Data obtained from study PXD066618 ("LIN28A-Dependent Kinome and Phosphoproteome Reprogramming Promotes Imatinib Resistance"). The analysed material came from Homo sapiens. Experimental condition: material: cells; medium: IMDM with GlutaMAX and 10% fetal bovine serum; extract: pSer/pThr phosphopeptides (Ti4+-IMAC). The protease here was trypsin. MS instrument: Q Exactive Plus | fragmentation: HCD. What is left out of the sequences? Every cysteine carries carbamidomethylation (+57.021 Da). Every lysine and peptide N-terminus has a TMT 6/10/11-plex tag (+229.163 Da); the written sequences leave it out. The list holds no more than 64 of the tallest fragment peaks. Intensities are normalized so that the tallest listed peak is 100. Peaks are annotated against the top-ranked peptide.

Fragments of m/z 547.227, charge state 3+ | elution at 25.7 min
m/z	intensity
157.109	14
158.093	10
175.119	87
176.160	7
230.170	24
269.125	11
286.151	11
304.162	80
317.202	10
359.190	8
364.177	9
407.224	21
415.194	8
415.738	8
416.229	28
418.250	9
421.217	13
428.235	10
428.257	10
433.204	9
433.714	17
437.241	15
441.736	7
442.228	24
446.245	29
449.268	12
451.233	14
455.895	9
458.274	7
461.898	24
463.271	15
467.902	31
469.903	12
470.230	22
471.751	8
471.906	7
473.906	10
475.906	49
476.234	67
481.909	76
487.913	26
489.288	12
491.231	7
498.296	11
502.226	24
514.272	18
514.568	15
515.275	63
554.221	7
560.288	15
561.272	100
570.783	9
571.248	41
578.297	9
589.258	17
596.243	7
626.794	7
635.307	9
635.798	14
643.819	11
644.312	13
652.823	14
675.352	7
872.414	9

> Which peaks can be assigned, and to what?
{"175.119": "y1 +R", "304.162": "y2 +E", "433.204": "y3 +E", "317.202": "b1 +S", "446.245": "b2 +E", "561.272": "b3 +D", "359.190": "b4++ +R", "437.241": "b5++ +R", "157.109": "y1-H2O", "158.093": "y1-NH3", "286.151": "y2-H2O", "415.194": "y3-H2O", "502.226": "y4-H3PO4", "428.235": "b2-H2O", "471.751": "b6-H3PO4++", "418.250": "a2", "514.568": "parent-H3PO4+++", "230.170": "tag ion"}

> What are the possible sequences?
SEDRRS[Phospho]S[Phospho]EER
ID confidence: 99%